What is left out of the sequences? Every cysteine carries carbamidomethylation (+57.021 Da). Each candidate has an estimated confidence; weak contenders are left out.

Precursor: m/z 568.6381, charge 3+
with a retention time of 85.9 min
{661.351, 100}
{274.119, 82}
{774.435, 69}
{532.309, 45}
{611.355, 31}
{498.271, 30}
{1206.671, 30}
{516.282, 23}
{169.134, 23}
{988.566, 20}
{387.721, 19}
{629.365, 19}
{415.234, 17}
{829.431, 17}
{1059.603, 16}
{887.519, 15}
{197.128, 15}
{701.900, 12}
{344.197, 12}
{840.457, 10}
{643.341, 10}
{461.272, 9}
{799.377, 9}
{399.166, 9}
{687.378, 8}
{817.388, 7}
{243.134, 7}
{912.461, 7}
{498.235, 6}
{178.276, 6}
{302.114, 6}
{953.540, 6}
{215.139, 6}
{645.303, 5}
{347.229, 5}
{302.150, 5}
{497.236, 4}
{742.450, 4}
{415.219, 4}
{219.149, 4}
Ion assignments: 347.229 = y3 +SIK | 461.272 = y4 +N | 532.309 = y5 +A | 661.351 = y6 +E | 774.435 = y7 +I | 387.721 = y7(2+) | 887.519 = y8 +I | 988.566 = y9 +T | 1059.603 = y10 +A | 1206.671 = y11 +F | 701.900 = y13(2+) +PV | 302.114 = b3 +N[Ammonia-loss]GF | 399.166 = b4 +P | 498.235 = b5 +V | 645.303 = b6 +F | 817.388 = b8 +AT | 643.341 = y6-18 | 799.377 = b8-18 | 912.461 = b9-18 | 274.119 = a3 | 169.134 = int(PV-28) | 197.128 = int(PV) | 215.139 = int(TI) | 243.134 = int(IE) | 302.150 = int(GFP) | 344.197 = int(FPV) | 415.234 = int(PVFA) | 516.282 = int(PVFAT) | 629.365 = int(PVFATI)
Best candidate: N[Ammonia-loss]GFPVFATIIEANSIK
Conf.: 70%
Runners-up: anything else (prob. 30%)

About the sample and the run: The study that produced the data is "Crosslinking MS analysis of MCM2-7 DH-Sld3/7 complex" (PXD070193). Material from Saccharomyces cerevisiae was analysed. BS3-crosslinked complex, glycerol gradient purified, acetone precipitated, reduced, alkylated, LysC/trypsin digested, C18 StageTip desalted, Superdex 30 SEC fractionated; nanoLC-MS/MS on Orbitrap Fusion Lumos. The sample: run type: fraction series; material: purified MCM2-7 double hexamer-Sld3/Sld7 protein complex; treatment: BS3 crosslinking; dose: 5 mM BS3; extract: tryptic peptides, size exclusion enriched crosslinked peptides; fraction: SEC fraction 8. Protein digestion was performed with trypsin. Measurements were performed with Orbitrap Fusion Lumos as the instrument.